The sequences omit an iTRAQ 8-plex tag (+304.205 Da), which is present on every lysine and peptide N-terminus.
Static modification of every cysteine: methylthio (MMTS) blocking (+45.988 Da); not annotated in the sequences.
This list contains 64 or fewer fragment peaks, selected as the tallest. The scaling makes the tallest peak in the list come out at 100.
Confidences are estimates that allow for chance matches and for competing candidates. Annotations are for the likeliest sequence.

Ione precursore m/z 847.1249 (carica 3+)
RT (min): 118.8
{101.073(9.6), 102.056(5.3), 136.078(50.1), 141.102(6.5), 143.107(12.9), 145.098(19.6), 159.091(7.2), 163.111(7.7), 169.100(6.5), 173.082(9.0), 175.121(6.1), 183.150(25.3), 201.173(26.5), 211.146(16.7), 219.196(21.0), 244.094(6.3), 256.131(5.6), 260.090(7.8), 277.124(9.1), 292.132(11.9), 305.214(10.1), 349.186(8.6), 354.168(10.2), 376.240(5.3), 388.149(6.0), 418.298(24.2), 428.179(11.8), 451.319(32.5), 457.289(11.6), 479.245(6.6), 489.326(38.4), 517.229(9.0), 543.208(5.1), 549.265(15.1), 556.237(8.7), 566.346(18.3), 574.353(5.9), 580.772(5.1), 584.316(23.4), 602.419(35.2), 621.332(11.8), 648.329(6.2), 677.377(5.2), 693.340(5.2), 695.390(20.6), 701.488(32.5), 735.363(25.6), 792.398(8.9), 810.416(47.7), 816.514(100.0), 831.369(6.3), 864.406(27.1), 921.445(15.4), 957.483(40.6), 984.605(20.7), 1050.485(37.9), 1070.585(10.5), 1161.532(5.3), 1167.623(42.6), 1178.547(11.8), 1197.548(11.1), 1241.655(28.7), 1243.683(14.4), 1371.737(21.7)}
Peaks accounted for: 451.32 = y1 +K; 566.35 = y2 +D; 695.39 = y3 +E; 810.42 = y4 +N(deam); 957.48 = y5 +F; 479.25 = y5++; 1167.62 = y7 +PL; 584.32 = y7++; 418.30 = b1 +L; 602.42 = b3 +AI; 701.49 = b4 +V; 816.51 = b5 +D; 984.61 = b7 +PA; 1243.68 = b10 +SGD; 1371.74 = b11 +Q; 677.38 = y3-H2O; 792.40 = y4-H2O; 183.15 = int PL-CO; 211.15 = int PL; 244.09 = int DQ; 256.13 = int PAS; 260.09 = int SGD; 388.15 = int SGDQ; 428.18 = int PASGD; 556.24 = int PASGDQ; 102.06 = imm E; 305.21 = whole tag
Proposed peptides: {"LAIVDPASGDQPLFN(deam)EDK via the M+1 peak": "90%"}
Mods: deamidation on N15
Calculated monoisotopic mass: 2537.3475 Da
Explained intensity: 53%
Bonds covered: 12 of 17
Precursor neutral mass: 2538.353 Da (M+1 peak)

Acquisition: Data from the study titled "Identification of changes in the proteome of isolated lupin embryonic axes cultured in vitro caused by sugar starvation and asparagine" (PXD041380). Organisms in this study: Lupinus albus and Lupinus mutabilis. Sample details: material: embryonic axes; time: 96 h in vitro culture; medium: Heller medium. Enzyme: trypsin. The data come from Q Exactive.